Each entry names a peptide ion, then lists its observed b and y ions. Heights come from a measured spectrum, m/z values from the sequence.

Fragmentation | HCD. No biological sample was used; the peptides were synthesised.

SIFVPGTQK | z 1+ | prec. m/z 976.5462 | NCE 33
[
- 147.113|9 (y_1)
- 201.123|21 (b_2)
- 275.171|4 (y_2)
- 348.192|32 (b_3)
- 376.219|7 (y_3)
- 433.241|4 (y_4)
- 530.293|100 (y_5)
- 629.362|6 (y_6)
]

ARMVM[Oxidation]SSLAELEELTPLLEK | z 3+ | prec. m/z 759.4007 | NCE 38
[
- 147.113|33 (y_1)
- 276.155|17 (y_2)
- 303.149|5 (b_5++)
- 389.239|39 (y_3)
- 458.254|13 (b_4)
- 482.241|4 (b_9++)
- 502.324|7 (y_4)
- 536.300|3 (y_9++)
- 546.762|4 (b_10++)
- 599.376|100 (y_5)
- 605.290|13 (b_5)
- 692.322|5 (b_6)
- 700.424|32 (y_6)
- 779.354|32 (b_7)
- 813.508|17 (y_7)
- 892.438|34 (b_8)
- 942.551|13 (y_8)
- 963.475|31 (b_9)
- 1065.545|5 (b_19++)
- 1071.593|17 (y_9)
- 1092.518|49 (b_10)
- 1205.602|6 (b_11)
]

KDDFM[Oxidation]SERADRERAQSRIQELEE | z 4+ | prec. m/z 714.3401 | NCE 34
[
- 148.060|100 (y_1)
- 244.129|22 (b_2)
- 277.103|10 (y_2)
- 359.156|27 (b_3)
- 390.187|4 (y_3)
- 506.225|4 (b_4)
- 548.620|24 (y_13+++)
- 551.586|4 (b_13+++)
- 575.265|4 (b_14+++)
- 601.804|6 (y_10++)
- 606.253|9 (b_10++)
- 662.675|19 (y_16+++)
- 679.855|17 (y_11++)
- 705.689|9 (y_17+++)
- 734.700|10 (y_18+++)
- 744.376|16 (y_12++)
- 783.712|8 (y_19+++)
- 822.427|36 (y_13++)
- 832.735|9 (y_20+++)
- 871.077|21 (y_21+++)
- 909.419|24 (y_22+++)
]

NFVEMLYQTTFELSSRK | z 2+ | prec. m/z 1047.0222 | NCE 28
[
- 147.113|7 (y_1)
- 262.119|87 (b_2)
- 303.214|4 (y_2)
- 361.187|86 (b_3)
- 390.246|12 (y_3)
- 477.278|51 (y_4)
- 490.230|84 (b_4)
- 590.362|35 (y_5)
- 621.270|59 (b_5)
- 680.349|4 (y_11++)
- 719.405|25 (y_6)
- 734.354|52 (b_6)
- 736.891|10 (y_12++)
- 802.411|18 (y_13++)
- 866.473|28 (y_7)
- 866.932|22 (y_14++)
- 897.417|24 (b_7)
- 916.467|47 (y_15++)
- 967.521|50 (y_8)
- 990.001|8 (y_16++)
- 1068.568|76 (y_9)
- 1126.524|11 (b_9)
- 1196.627|76 (y_10)
- 1359.690|100 (y_11)
- 1472.774|28 (y_12)
- 1603.815|14 (y_13)
- 1732.857|12 (y_14)
]

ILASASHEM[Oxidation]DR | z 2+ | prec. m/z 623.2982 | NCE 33
[
- 175.119|22 (y_1)
- 227.175|90 (b_2)
- 290.146|2 (y_2)
- 298.213|20 (b_3)
- 352.145|10 (y_5++)
- 385.245|5 (b_4)
- 395.661|17 (y_6++)
- 431.180|15 (y_7++)
- 437.181|8 (y_3)
- 474.696|44 (y_8++)
- 510.214|96 (y_9++)
- 566.224|18 (y_4)
- 566.756|61 (y_10++)
- 703.283|25 (y_5)
- 790.315|47 (y_6)
- 861.352|29 (y_7)
- 948.384|47 (y_8)
- 1019.421|100 (y_9)
- 1071.478|2 (b_10)
- 1132.505|9 (y_10)
]

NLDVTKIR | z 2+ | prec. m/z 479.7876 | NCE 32
[
- 175.119|9 (y_1)
- 228.134|25 (b_2)
- 259.176|1 (y_4++)
- 288.203|7 (y_2)
- 308.711|5 (y_5++)
- 343.161|10 (b_3)
- 366.224|13 (y_6++)
- 392.732|1 (b_7++)
- 416.298|7 (y_3)
- 422.766|16 (y_7++)
- 442.230|1 (b_4)
- 517.346|32 (y_4)
- 543.277|1 (b_5)
- 616.414|31 (y_5)
- 731.441|100 (y_6)
- 784.456|1 (b_7)
- 844.525|4 (y_7)
]

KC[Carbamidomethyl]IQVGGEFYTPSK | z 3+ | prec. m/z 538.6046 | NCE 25
[
- 147.113|7 (y_1)
- 216.626|1 (y_4++)
- 234.145|7 (y_2)
- 265.641|29 (b_4++)
- 289.133|3 (b_2)
- 298.158|5 (y_5++)
- 315.176|11 (b_5++)
- 331.198|87 (y_3)
- 343.686|20 (b_6++)
- 371.692|34 (y_6++)
- 372.197|15 (b_7++)
- 402.217|15 (b_3)
- 432.245|56 (y_4)
- 436.213|2 (y_7++)
- 436.718|10 (b_8++)
- 464.724|3 (y_8++)
- 493.235|3 (y_9++)
- 510.253|3 (b_9++)
- 530.276|85 (b_4)
- 542.769|6 (y_10++)
- 591.784|1 (b_10++)
- 595.309|87 (y_5)
- 606.798|1 (y_11++)
- 629.344|39 (b_5)
- 642.308|3 (b_11++)
- 663.340|1 (y_12++)
- 686.365|23 (b_6)
- 690.834|1 (b_12++)
- 734.350|1 (b_13++)
- 742.377|100 (y_6)
- 743.387|59 (b_7)
- 871.420|13 (y_7)
- 872.429|56 (b_8)
- 928.441|31 (y_8)
- 985.463|43 (y_9)
- 1019.498|11 (b_9)
- 1084.531|5 (y_10)
- 1182.561|1 (b_10)
- 1283.609|1 (b_11)
]

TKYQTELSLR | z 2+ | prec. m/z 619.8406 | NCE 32
[
- 175.119|9 (y_1)
- 230.150|32 (b_2)
- 288.203|2 (y_2)
- 375.235|3 (y_3)
- 393.213|13 (b_3)
- 488.319|10 (y_4)
- 521.272|2 (b_4)
- 569.317|13 (y_9++)
- 617.362|10 (y_5)
- 718.409|30 (y_6)
- 751.362|1 (b_6)
- 846.468|38 (y_7)
- 864.446|1 (b_7)
- 951.478|1 (b_8)
- 1009.531|100 (y_8)
]

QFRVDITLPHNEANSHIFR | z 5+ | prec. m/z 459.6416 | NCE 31
[
- 175.119|17 (y_1)
- 286.669|15 (y_4++)
- 322.187|27 (y_2)
- 330.185|8 (y_5++)
- 387.206|4 (y_6++)
- 408.867|39 (y_10+++)
- 422.725|13 (y_7++)
- 435.271|42 (y_3)
- 441.218|100 (y_11+++)
- 478.913|11 (y_12+++)
- 487.246|6 (y_8++)
- 512.595|4 (y_13+++)
- 531.304|3 (b_4)
- 544.268|22 (y_9++)
- 550.290|3 (y_14+++)
- 572.330|10 (y_4)
- 612.797|37 (y_10++)
- 646.331|6 (b_5)
- 659.362|9 (y_5)
- 661.323|47 (y_11++)
- 717.865|2 (y_12++)
- 759.415|2 (b_6)
- 773.405|9 (y_6)
- 844.442|14 (y_7)
- 973.485|3 (y_8)
- 1087.528|12 (y_9)
]